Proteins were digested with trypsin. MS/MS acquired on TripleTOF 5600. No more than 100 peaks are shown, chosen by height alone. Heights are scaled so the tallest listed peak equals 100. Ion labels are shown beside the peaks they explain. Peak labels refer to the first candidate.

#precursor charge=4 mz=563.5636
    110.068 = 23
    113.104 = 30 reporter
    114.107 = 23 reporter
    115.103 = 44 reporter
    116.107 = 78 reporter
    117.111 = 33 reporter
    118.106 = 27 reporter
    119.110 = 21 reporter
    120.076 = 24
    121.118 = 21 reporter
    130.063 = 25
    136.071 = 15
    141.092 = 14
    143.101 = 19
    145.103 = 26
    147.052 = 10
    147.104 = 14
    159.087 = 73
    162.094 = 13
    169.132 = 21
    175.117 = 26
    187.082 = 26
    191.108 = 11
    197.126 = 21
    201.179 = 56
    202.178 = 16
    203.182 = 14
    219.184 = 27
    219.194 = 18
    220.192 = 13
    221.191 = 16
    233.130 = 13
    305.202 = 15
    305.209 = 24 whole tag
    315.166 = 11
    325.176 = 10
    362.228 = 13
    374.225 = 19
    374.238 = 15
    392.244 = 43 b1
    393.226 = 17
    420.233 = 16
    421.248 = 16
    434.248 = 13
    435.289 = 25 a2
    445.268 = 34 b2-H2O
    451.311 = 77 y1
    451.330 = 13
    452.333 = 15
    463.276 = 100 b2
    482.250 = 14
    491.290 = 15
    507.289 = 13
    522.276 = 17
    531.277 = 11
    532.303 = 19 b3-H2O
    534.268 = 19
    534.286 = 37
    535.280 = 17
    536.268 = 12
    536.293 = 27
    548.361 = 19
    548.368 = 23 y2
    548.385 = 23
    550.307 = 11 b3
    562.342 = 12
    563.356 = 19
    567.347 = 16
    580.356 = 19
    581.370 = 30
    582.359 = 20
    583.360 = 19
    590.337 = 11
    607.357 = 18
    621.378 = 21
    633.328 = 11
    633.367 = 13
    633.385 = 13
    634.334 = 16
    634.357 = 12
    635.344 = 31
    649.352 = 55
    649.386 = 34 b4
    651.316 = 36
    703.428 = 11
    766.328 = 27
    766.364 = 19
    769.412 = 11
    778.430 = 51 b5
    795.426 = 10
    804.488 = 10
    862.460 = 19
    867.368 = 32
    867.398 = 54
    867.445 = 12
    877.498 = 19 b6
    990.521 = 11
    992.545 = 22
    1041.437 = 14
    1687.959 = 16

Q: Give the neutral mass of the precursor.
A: 2250.225 Da; that is (m/z − 1.00728) times 4.

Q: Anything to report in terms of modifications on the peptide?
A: Yes (an iTRAQ 8-plex tag on the N-terminus and an iTRAQ 8-plex tag on K16).

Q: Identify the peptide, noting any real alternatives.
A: (itraq8)-SASVEVIPVSAEDDPK(itraq8)
Est. probability: 99%

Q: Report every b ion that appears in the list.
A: b1, b2, b3, b4, b5 and b6.

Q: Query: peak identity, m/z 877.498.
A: mz=877.498; ion=b6; description=the first 6 residues (SASVEV), charge 1+

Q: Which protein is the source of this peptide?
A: Pyruvate kinase (Ahy_B05g073874, A0A444YX87), residues 64 to 79; it is shared, with other genes numbering 1.

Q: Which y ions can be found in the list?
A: y1 and y2.